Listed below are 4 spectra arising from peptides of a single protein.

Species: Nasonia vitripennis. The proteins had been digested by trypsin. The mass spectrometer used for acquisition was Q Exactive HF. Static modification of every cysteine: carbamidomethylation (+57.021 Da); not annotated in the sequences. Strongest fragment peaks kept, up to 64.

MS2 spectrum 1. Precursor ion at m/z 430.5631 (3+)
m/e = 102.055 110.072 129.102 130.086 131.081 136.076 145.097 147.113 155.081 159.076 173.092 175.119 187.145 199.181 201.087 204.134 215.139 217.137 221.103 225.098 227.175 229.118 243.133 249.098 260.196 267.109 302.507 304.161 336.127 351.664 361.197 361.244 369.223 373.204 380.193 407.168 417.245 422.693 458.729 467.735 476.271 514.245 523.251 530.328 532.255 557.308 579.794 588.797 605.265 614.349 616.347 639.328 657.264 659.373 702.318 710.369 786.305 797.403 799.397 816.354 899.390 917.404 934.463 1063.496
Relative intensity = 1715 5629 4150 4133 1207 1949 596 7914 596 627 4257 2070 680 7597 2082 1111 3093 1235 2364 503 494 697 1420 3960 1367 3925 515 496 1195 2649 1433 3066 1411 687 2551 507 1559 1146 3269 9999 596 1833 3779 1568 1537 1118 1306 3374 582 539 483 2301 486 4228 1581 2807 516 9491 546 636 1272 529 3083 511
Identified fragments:
147.113 y1
260.196 y2
361.244 y3
476.271 y4
639.328 y5
710.369 y6
797.403 y7
934.463 y8
467.735 y8(2+)
1063.496 y9
532.255 y9(2+)
588.797 y10(2+)
227.175 b2
129.102 y1-H2O
130.086 y1-NH3
458.729 y8-H2O(2+)
523.251 y9-H2O(2+)
579.794 y10-H2O(2+)
199.181 a2
131.081 internal-SA-CO
159.076 internal-SA
187.145 internal-TI-CO
215.139 internal-TI
225.098 internal-HS
243.133 internal-IE
249.098 internal-EH-H2O
267.109 internal-EH
380.193 internal-IEH
102.055 imm E
110.072 imm H
136.076 imm Y
Possible peptides:
* IIEHSAYDTIK: 0.99

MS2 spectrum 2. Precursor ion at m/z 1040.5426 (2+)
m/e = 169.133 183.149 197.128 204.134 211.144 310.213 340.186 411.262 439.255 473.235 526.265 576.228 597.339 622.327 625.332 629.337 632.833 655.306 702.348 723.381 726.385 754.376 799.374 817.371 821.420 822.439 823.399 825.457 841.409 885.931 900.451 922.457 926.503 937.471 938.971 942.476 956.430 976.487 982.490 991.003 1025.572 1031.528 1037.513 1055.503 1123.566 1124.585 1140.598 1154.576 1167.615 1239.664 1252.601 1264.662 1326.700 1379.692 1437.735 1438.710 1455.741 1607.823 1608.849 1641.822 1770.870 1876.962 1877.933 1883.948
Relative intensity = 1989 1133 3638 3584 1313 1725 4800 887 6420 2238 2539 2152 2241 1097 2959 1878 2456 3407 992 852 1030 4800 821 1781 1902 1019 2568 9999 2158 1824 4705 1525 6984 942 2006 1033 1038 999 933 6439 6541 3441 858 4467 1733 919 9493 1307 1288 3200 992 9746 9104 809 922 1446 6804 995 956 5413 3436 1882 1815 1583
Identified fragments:
204.134 y2
473.235 y5
629.337 y6
825.457 y8
926.503 y9
1025.572 y10
1140.598 y11
1239.664 y12
1326.700 y13
1455.741 y14
1641.822 y15
821.420 y15(2+)
1770.870 y16
885.931 y16(2+)
1883.948 y17
942.476 y17(2+)
991.003 y18(2+)
197.128 b2
310.213 b3
439.255 b4
625.332 b5
754.376 b6
841.409 b7
1055.503 b9
1154.576 b10
938.971 b17(2+)
1123.566 y11-NH3
1437.735 y14-H2O
1438.710 y14-NH3
982.490 y18-NH3(2+)
823.399 b7-H2O
169.133 a2
411.262 a4
597.339 a5
726.385 a6
1031.528 prec-H2O(2+)
183.149 internal-PI-CO
211.144 internal-PI
340.186 internal-PIE
526.265 internal-PIEW
622.327 internal-PVRGPD
655.306 internal-PIEWE
Possible peptides:
* VPIEWESVDVTPVRGPDGK: 0.99
Another precursor seems to contribute: LGAPDFTDPPAVPTPQSGASR [z=2] - b7 702.348, b8 817.371, y9 900.451, y12 1167.615, y13 1264.662, b14 1379.692

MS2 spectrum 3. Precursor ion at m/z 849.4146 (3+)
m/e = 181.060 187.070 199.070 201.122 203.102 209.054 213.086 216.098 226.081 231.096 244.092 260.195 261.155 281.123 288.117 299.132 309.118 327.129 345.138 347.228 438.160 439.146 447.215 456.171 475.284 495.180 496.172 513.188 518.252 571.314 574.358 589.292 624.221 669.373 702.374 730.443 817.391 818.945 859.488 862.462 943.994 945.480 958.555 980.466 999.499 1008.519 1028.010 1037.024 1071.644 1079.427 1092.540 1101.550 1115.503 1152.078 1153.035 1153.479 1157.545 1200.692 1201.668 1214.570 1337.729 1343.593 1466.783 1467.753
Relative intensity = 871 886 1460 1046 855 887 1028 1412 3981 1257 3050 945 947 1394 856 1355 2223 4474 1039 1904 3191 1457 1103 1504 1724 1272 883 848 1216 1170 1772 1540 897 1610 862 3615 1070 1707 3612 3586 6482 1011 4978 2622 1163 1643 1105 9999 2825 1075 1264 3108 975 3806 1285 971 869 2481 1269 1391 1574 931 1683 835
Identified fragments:
260.195 y2
347.228 y3
475.284 y4
574.358 y5
730.443 y7
859.488 y8
958.555 y9
1071.644 y10
1200.692 y11
1337.729 y12
669.373 y12(2+)
1466.783 y13
818.945 y15(2+)
862.462 y16(2+)
943.994 y17(2+)
1008.519 y18(2+)
1037.024 y19(2+)
1101.550 y20(2+)
1152.078 y21(2+)
244.092 b2
345.138 b3
999.499 y18-H2O(2+)
1028.010 y19-H2O(2+)
1092.540 y20-H2O(2+)
226.081 b2-H2O
327.129 b3-H2O
456.171 b4-H2O
513.188 b5-H2O
216.098 a2
187.070 internal-EG
201.122 internal-SI
203.102 internal-TE-CO
213.086 internal-TE-H2O
231.096 internal-TE
288.117 internal-TEG
Possible peptides:
* ENTEGEYSGIEHEIVEGVVQSIK: 0.99

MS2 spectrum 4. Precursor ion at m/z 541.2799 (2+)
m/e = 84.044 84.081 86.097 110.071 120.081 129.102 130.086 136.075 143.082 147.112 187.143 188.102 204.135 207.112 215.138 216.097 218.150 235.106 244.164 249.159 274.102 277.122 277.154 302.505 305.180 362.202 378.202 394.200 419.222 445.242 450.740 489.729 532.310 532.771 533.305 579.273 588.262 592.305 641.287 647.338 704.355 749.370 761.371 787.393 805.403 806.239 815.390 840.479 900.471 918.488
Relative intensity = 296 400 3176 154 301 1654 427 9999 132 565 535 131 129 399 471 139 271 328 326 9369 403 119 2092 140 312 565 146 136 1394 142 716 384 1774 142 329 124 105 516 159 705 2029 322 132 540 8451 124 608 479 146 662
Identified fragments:
147.112 y1
218.150 y2
305.180 y3
362.202 y4
419.222 y5
532.310 y6
647.338 y7
704.355 y8
805.403 y9
918.488 y10
277.154 b2
378.202 b3
129.102 y1-H2O
130.086 y1-NH3
787.393 y9-H2O
394.200 y9-H2O(2+)
900.471 y10-H2O
450.740 y10-H2O(2+)
249.159 a2
532.771 prec-NH3(2+)
187.143 internal-LT-CO
215.138 internal-LT
216.097 internal-GSA
274.102 internal-TGD
84.081 imm K-NH3
86.097 imm L/I
136.075 imm Y
Possible peptides:
* YLTGDLGGSAK: 0.99

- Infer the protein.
  Isocitrate dehydrogenase [NAD] subunit, mitochondrial (100115212, A0A7M7Q8T7).

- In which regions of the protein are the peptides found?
  VPIEWESVDVTPVRGPDGK (68-86), ENTEGEYSGIEHEIVEGVVQSIK (156-178), IIEHSAYDTIK (334-344), YLTGDLGGSAK (348-358).

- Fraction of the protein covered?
  The sequence coverage is 64 of 375 residues, equal to 17%.